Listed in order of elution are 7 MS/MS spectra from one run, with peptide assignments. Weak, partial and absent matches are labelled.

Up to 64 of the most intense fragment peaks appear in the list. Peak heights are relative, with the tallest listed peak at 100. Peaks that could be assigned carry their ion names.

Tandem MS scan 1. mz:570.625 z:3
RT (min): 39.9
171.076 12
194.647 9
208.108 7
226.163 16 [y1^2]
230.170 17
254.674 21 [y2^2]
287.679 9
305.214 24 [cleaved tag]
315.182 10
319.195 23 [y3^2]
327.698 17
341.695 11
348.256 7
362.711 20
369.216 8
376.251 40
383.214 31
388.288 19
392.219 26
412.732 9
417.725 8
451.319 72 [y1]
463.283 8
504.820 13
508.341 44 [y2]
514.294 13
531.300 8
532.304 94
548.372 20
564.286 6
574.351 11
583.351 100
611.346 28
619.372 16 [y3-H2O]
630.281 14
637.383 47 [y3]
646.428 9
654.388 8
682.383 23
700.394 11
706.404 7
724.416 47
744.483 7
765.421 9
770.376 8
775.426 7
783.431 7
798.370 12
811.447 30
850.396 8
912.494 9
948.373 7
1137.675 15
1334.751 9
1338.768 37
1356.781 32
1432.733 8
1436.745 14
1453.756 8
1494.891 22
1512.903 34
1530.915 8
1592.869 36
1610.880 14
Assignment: (tmtpro)-SVEAGGS(ph)TEGK(tmtpro)
P(correct): 60%
Other contenders: (tmtpro)-S(ph)VEAGGSTEGK(tmtpro), probability 15%; (tmtpro)-SVEAGGST(ph)EGK(tmtpro), probability 5%; other, probability 20%
The peaks do not settle the modification site.
Organism: Mus musculus

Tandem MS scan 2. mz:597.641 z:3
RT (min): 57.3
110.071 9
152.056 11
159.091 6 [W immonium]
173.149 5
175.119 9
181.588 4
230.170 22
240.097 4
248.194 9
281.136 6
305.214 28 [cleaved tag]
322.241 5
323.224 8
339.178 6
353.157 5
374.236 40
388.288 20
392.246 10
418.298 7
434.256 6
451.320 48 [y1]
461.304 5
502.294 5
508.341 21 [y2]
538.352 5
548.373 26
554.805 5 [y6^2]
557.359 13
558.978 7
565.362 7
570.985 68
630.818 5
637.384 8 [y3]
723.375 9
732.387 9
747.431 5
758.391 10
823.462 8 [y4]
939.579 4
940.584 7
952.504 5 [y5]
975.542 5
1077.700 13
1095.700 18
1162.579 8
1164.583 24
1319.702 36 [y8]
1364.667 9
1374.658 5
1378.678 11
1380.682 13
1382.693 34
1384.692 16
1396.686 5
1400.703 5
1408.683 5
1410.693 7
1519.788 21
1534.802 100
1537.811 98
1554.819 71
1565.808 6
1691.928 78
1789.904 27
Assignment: (tmtpro)-S(ph)PNREWEGK(tmtpro)
P(correct): 90%
Modified residues: a TMTpro tag on the N-terminus, phosphorylation on S1 and a TMTpro tag on K9; Calculated mass: 1789.9009 Da; Explained intensity: 15%; Organism: Mus musculus

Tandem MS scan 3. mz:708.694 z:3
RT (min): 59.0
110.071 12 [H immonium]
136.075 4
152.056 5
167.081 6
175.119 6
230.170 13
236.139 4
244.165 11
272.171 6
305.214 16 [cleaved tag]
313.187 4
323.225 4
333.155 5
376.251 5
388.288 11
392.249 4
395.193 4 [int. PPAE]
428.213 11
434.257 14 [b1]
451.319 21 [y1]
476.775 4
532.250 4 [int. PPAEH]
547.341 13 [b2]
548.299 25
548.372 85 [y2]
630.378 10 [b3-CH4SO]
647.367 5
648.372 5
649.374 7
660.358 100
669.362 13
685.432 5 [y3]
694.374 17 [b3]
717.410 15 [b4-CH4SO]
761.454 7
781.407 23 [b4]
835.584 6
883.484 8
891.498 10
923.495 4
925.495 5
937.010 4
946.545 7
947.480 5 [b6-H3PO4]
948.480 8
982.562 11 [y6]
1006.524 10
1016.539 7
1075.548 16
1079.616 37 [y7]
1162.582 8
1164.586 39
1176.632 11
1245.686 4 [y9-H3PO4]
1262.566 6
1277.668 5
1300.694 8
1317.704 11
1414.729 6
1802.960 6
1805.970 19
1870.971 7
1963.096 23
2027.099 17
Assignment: (tmtpro)-ELM(ox)SPS(ph)PPAEHPK(tmtpro)
P(correct): 98%
Modified residues: a TMTpro tag on the N-terminus, oxidation on M3, phosphorylation on S6 and a TMTpro tag on K13; Calculated mass: 2123.0619 Da; Explained intensity: 36%; Organism: Mus musculus

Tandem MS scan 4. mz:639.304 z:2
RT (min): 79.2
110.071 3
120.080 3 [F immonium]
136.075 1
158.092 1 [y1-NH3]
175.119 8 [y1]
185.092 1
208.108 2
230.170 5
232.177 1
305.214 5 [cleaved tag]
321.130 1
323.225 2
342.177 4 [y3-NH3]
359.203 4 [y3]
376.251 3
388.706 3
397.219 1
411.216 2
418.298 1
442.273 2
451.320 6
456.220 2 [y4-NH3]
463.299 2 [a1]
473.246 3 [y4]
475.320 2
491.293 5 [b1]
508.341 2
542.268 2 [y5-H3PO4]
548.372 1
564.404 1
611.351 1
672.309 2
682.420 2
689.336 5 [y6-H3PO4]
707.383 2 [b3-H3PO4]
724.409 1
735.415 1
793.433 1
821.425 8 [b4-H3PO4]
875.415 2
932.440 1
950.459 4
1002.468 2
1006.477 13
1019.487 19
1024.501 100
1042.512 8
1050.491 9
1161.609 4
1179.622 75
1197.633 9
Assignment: (tmtpro)-WFS(ph)NPSR
P(correct): 90%
Modified residues: a TMTpro tag on the N-terminus and phosphorylation on S3; Calculated mass: 1276.5926 Da; Explained intensity: 15%; Organism: Mus musculus

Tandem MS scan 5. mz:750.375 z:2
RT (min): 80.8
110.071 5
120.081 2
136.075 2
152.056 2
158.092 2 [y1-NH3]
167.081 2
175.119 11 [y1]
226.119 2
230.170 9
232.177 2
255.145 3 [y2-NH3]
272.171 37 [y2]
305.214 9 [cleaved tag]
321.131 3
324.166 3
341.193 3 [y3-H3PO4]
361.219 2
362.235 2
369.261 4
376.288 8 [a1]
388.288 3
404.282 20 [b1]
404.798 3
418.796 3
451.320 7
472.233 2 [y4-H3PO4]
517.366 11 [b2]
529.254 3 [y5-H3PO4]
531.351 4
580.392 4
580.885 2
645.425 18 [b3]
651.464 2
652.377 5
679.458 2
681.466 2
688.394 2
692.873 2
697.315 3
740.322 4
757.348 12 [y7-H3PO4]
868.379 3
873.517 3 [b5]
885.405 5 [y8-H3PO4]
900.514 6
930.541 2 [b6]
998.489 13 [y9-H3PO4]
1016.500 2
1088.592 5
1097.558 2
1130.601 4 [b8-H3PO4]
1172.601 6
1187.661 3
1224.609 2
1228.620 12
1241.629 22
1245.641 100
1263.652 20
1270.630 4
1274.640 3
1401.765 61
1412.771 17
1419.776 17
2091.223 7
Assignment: (tmtpro)-VIQPMGMS(ph)PR
P(correct): 99%
Modified residues: a TMTpro tag on the N-terminus and phosphorylation on S8; Calculated mass: 1498.7362 Da; Explained intensity: 31%; Organism: Mus musculus
Another precursor seems to contribute: (tmtpro)-K(tmtpro)VPQVSTPTLVEVSR, 3+, precursor 750.12. Ions: 361.219 -> y3, 900.514 -> y8, 1088.592 -> y10, 1187.661 -> y11, 1412.771 -> y13

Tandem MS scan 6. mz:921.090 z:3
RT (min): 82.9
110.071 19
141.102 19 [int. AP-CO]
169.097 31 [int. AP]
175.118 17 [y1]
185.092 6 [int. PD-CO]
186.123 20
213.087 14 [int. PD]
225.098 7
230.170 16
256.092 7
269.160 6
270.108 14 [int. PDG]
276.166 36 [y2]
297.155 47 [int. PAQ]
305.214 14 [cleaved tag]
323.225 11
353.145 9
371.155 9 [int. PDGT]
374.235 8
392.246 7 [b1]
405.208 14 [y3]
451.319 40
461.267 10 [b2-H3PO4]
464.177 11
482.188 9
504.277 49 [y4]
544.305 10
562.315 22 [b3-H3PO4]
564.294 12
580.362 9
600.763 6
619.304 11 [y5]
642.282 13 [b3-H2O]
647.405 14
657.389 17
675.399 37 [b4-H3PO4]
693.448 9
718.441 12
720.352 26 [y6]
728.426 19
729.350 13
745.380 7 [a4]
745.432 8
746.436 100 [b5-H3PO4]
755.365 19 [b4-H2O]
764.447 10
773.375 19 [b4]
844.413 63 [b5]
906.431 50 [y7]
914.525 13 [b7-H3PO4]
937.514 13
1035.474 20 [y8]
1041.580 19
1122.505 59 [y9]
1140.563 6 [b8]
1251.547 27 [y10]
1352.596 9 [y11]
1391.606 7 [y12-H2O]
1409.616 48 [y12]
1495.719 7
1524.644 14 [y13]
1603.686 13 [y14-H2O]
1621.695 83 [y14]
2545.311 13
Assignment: (tmtpro)-SS(ph)TLAPAQPDGTESEWTDVETR
P(correct): 90%
Other contenders: (tmtpro)-S(ph)STLAPAQPDGTESEWTDVETR, probability 5%
The peaks do not settle the modification site.
Modified residues: a TMTpro tag on the N-terminus and phosphorylation on S2; Calculated mass: 2760.2452 Da; Explained intensity: 73%; Organism: Mus musculus

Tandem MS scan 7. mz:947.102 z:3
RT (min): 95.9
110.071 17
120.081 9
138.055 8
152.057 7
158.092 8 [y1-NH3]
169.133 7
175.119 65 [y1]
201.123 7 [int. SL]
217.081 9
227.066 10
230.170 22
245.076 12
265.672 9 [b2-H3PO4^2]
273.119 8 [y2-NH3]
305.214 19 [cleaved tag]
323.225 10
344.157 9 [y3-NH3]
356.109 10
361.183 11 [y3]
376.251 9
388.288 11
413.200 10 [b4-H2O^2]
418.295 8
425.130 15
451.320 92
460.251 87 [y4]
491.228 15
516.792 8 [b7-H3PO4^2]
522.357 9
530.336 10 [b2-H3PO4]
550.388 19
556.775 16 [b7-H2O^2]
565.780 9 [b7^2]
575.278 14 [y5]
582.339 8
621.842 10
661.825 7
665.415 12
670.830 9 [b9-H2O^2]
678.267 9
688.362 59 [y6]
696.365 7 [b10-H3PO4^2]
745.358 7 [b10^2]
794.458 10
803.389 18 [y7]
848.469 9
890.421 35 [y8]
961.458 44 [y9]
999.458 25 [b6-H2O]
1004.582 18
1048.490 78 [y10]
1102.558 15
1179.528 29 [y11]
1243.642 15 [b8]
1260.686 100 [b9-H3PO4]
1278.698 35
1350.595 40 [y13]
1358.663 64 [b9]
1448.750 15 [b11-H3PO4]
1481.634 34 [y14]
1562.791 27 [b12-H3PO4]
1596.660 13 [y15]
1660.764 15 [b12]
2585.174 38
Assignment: (tmtpro)-RS(ph)QSSSLLDMGNMSASDLDVADR
P(correct): 75%
Other contenders: (tmtpro)-RSQS(ph)SSLLDMGNMSASDLDVADR, probability 10%; (tmtpro)-RSQSS(ph)SLLDMGNMSASDLDVADR, probability 5%
The peaks do not settle the modification site.
Organism: Mus musculus

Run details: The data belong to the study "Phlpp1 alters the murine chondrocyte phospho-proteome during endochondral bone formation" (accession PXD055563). Derived from Mus musculus. The sample: material: chondrocytes; extract: phosphopeptide enriched (Fe-NTA); fraction: 04. The sample was digested using trypsin. The data come from Orbitrap Fusion Lumos.